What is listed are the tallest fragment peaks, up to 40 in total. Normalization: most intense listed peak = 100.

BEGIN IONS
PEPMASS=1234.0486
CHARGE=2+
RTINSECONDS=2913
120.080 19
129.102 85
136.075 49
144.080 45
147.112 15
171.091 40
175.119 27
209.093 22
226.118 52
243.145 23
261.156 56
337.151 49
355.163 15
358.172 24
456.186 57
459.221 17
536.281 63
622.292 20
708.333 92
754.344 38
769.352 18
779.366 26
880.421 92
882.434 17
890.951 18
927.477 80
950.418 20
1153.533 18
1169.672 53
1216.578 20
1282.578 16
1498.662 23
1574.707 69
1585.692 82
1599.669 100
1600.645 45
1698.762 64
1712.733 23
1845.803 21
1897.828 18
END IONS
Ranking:
- NKDTYFLSSEEC[Carbamidomethyl]ITAGDFQNK | 90%
Formula: C106H159N27O39S | Calculated mass: 2466.1009 Da | Explained intensity: 55% | Cleavages seen: 15 of 20 | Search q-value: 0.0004 | Protein's organism: Homo sapiens | Observed mass: 2466.083 Da | Residues the ladder does not order: N1-K2, S9-E10, C12-I13, G16-D17, F18-Q19
Marked peaks:
  120.080 imm(F)
  129.102 y1-H2O
  136.075 imm(Y)
  147.112 y1
  226.118 b2-NH3
  243.145 b2
  261.156 y2
  358.172 b3
  459.221 b4
  536.281 y4
  622.292 b5
  708.333 y6
  769.352 b6
  779.366 y7
  880.421 y8
  882.434 b7
  1153.533 y10
  1282.578 y11
  1498.662 y13
  1585.692 y14
  1698.762 y15
  1845.803 y16

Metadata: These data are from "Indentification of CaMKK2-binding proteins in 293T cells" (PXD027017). The specimen is from Homo sapiens. Conditions of this sample: strain: HEK293T; material: cells; genotype: overexpression of Flag-CaMKK2; treatment: pull-down with bait Flag-CaMKK2; extract: anti-Flag immunoprecipitate. Proteolysis was carried out with trypsin. Measured on Q Exactive (HCD).